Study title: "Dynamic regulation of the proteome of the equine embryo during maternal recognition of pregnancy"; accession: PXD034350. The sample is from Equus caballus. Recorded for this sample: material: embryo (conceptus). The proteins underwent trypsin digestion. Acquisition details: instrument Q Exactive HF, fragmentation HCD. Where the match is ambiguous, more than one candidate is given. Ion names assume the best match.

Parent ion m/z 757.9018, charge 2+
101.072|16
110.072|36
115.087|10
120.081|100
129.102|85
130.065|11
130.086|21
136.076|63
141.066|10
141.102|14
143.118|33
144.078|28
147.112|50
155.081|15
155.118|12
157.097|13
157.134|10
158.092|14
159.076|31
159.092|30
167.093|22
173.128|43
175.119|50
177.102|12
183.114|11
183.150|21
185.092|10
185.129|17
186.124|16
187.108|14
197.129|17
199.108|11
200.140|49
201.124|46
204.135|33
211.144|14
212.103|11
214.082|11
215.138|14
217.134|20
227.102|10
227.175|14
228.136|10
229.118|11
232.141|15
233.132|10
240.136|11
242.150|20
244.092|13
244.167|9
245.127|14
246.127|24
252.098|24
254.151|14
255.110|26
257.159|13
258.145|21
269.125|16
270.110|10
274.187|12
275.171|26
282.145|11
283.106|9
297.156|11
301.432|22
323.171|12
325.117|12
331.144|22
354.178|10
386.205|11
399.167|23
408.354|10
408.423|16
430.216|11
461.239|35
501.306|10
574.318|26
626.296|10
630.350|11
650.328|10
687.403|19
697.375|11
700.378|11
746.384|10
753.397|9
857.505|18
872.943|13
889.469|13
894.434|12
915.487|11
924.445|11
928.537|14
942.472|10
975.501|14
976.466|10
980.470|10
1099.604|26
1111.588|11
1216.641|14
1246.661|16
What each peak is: y1 at 147.11, y2 at 204.14, y3 at 275.17, y5 at 461.24, y6 at 574.32, y7 at 687.40, y9 at 857.51, y10 at 928.54, y12 at 1099.60, y13 at 1246.66, b2 at 269.13, b11 at 1111.59, y1-H2O at 129.10, y1-NH3 at 130.09, y2-H2O at 186.12, y2-NH3 at 187.11, y3-H2O at 257.16, y3-NH3 at 258.15, y4-H2O at 386.21, b2-NH3 at 252.10, b3-NH3 at 399.17, b9-NH3 at 924.45, a1 at 144.08, internal-AGL at 242.15, F immonium at 120.08
Peptide candidates:
1) (+57.02)-NPFGNAGLLLGEAGK [medium]
Precursor neutral mass: 1513.789 Da